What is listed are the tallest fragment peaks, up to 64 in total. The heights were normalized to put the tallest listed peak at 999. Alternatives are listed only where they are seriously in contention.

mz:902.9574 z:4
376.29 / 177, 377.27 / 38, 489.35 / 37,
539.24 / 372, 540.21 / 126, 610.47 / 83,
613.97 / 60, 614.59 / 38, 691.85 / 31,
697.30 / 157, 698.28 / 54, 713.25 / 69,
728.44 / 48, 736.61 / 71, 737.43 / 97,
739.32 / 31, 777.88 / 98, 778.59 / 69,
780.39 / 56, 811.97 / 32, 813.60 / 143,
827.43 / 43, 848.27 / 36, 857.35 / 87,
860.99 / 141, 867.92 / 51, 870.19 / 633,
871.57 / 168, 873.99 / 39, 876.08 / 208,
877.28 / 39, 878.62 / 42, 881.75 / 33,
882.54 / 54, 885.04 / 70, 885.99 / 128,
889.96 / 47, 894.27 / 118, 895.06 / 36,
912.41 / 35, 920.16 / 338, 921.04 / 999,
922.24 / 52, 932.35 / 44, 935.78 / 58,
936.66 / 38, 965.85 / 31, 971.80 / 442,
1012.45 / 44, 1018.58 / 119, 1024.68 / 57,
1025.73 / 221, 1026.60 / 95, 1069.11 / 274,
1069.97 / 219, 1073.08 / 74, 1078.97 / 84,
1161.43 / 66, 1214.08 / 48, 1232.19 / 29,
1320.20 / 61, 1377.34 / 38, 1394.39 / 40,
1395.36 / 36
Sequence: [TMT6plex]-RPEFFTFGGNTAALTPLSPSTSENC[Carbamidomethyl]SAYK[TMT6plex], probability 99%
Molecular formula: C155[13C]8H248N38[15N]2O50S; Precursor mass error: -0.5 ppm; Cleavages seen: 13 of 28; Source protein: Trafficking protein particle complex 8 (Trappc8, A0A286YCX6); Location: 954-982; Residues whose order the peaks leave open: R1-N10, T11-A12, P16-L17, P19-E23
Identified fragments:
376.29 / 177 (y1), 377.27 / 38 (y1 isotope), 489.35 / 37 (?),
539.24 / 372 (y2), 540.21 / 126 (y2 isotope), 610.47 / 83 (y3),
613.97 / 60 (?), 614.59 / 38 (?), 691.85 / 31 (b10^2+),
697.30 / 157 (y4), 698.28 / 54 (y4 isotope), 713.25 / 69 (?),
728.44 / 48 (?), 736.61 / 71 (?), 737.43 / 97 (?),
739.32 / 31 (?), 777.88 / 98 (b12^2+), 778.59 / 69 (?),
780.39 / 56 (y12^2+), 811.97 / 32 (?), 813.60 / 143 (b13^2+),
827.43 / 43 (?), 848.27 / 36 (?), 857.35 / 87 (y5),
860.99 / 141 (b14-H2O^2+), 867.92 / 51 (?), 870.19 / 633 (b14^2+),
871.57 / 168 (?), 873.99 / 39 (?), 876.08 / 208 (?),
877.28 / 39 (?), 878.62 / 42 (?), 881.75 / 33 (?),
882.54 / 54 (?), 885.04 / 70 (?), 885.99 / 128 (?),
889.96 / 47 (?), 894.27 / 118 (?), 895.06 / 36 (?),
912.41 / 35 (?), 920.16 / 338 (b15^2+), 921.04 / 999 (?),
922.24 / 52 (?), 932.35 / 44 (?), 935.78 / 58 (?),
936.66 / 38 (?), 965.85 / 31 (?), 971.80 / 442 (y6),
1012.45 / 44 (?), 1018.58 / 119 (?), 1024.68 / 57 (?),
1025.73 / 221 (b17^2+), 1026.60 / 95 (?), 1069.11 / 274 (b18^2+),
1069.97 / 219 (?), 1073.08 / 74 (?), 1078.97 / 84 (?),
1161.43 / 66 (?), 1214.08 / 48 (?), 1232.19 / 29 (?),
1320.20 / 61 (?), 1377.34 / 38 (?), 1394.39 / 40 (?),
1395.36 / 36 (?)

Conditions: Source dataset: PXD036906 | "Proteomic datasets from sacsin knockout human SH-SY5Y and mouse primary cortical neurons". The sample under study is from Mus musculus. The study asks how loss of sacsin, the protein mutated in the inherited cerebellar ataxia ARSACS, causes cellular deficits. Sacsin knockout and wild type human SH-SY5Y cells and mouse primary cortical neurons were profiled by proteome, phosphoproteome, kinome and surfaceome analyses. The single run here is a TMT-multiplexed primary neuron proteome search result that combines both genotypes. Protease: trypsin. Fragmentation technique: CID. Fragments were measured at unit resolution, so match them within 0.5 m/z.